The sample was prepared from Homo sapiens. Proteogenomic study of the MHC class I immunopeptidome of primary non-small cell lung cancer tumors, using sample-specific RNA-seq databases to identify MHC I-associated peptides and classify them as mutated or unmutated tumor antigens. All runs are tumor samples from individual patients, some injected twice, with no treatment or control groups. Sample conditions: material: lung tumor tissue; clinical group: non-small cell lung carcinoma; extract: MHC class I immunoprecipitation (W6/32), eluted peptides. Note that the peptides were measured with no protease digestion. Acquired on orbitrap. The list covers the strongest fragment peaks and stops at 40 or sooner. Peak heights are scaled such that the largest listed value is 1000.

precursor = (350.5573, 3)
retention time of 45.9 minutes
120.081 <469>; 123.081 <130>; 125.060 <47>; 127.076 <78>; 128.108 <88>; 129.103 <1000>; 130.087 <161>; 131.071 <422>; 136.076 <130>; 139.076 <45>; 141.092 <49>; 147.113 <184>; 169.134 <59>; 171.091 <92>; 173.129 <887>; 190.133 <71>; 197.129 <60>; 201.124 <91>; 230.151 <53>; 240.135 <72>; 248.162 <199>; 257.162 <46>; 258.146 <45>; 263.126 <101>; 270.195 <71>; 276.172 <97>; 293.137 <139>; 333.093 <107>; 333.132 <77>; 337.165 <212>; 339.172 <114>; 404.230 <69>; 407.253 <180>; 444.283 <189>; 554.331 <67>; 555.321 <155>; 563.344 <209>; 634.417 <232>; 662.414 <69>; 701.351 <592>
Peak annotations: y1 +K (147.113), b2 +RL (270.195), b3 +H (407.253), b5 +VG (563.344), b6 +V (662.414), y1-H2O (129.103), y1-NH3 (130.087), y2-H2O (257.162), y2-NH3 (258.146), a6 (634.417)
Top hit: RLHVGVLQK [highly likely]
PTMs: none | Theoretical neutral mass: 1048.6505 Da | Precursor mass error: -0.5 ppm | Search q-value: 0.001 | Protein match: DNA repair and recombination protein RAD54-like (RAD54L, Q92698) | Position in protein: 279-287 | Organism: Homo sapiens | Precursor neutral mass: 1048.650 Da